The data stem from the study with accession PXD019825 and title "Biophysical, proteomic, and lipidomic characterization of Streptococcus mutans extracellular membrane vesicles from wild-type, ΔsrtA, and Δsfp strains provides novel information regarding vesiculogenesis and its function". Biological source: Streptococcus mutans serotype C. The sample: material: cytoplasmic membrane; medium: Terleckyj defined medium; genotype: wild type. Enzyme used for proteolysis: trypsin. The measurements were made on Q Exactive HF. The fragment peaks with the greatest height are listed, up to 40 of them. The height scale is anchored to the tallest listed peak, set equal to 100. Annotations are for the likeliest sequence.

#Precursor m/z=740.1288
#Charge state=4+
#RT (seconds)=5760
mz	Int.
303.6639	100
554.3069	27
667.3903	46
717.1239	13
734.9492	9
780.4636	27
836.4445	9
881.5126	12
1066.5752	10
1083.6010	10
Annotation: y4 554.3069; y5 667.3903; y6 780.4636; y7 881.5126; y9 1083.6010; y9-NH3 1066.5752
Match: SGQDTIDLIDHLHQTAETTTIIIEHR [0.60]